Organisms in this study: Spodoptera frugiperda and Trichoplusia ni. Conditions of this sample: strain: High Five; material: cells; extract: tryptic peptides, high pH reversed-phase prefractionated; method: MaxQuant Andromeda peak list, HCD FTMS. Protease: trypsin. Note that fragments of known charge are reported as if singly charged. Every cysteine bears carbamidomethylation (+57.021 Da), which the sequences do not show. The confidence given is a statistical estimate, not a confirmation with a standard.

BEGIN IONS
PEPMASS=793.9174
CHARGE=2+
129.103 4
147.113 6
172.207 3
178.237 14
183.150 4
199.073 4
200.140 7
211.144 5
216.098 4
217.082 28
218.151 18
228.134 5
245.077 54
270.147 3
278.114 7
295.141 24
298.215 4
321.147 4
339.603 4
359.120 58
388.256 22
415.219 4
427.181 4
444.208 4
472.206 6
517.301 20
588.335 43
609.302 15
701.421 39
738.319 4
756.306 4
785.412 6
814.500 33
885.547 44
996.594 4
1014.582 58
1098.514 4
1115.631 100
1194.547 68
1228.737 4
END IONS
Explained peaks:
147.113: y1 +K
218.151: y2 +A
388.256: y4 +GL
517.301: y5 +E
588.335: y6 +A
701.421: y7 +L
814.500: y8 +L
885.547: y9 +A
1014.582: y10 +E
1115.631: y11 +T
245.077: b2 +DE
359.120: b3 +N
472.206: b4 +L
129.103: y1-H2O
200.140: y2-H2O
756.306: b7-NH3
217.082: a2
444.208: a4
785.412: p-NH3(2+)
228.134: int(NL)
298.215: int(ALL)
415.219: int(LTEA)
Sequence: DENLTEALLAEGLAK (99%)
Elemental formula: C68H115N17O26
Precursor mass error: +0.2 ppm
Backbone bonds with an ion: 12 of 14
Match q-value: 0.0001
From protein: Staphylococcal nuclease domain-containing protein 1 (LOC113498757, A0A7E5W287)
Location: 110-124
Observed mass: 1585.820 Da
Residues the ladder does not order: D1-E2, G12-L13